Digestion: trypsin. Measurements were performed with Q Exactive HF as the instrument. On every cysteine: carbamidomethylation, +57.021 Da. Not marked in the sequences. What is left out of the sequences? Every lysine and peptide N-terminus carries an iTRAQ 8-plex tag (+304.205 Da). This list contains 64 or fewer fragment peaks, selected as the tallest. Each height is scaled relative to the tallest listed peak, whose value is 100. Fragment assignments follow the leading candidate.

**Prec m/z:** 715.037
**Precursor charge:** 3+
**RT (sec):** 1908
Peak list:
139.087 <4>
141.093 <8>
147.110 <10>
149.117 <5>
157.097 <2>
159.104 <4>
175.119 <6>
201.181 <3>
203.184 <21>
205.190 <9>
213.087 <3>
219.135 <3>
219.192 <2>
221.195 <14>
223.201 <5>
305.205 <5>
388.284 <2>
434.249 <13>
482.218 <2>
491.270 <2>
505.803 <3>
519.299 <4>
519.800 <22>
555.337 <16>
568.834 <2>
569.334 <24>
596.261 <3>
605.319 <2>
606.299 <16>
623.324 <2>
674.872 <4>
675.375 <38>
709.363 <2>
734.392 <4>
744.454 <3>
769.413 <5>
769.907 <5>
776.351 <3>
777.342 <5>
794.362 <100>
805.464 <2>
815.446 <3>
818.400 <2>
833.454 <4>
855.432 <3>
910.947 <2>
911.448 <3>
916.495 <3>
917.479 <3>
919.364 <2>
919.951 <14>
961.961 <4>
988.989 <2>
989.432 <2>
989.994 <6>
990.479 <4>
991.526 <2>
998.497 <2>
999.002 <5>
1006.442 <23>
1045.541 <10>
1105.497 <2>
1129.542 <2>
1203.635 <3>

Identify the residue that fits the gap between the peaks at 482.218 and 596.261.
A residue mass of 114.043, that of asparagine (N), matches the observed gap of 114.043.

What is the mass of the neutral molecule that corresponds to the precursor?
(m/z − 1.00728) × 3 = 2142.089 Da.

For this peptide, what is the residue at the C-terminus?
R, arginine.

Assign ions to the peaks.
y1 = 175.12; internal PD = 213.09; b1 = 434.25; y3 = 482.22; b2 = 491.27; b4++ = 519.80; b5++ = 569.33; y4 = 596.26; b3 = 606.30; b7++ = 675.38; p-NH3+++ = 709.36; internal DKVP = 744.45; y10++ = 769.41; y6-H2O = 776.35; y6-NH3 = 777.34; y6 = 794.36; y11-NH3++ = 818.40; y12++ = 855.43; y8-NH3 = 989.43; y8 = 1006.44; y9 = 1105.50

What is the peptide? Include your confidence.
* EGDKVPDPTNCFR - 99%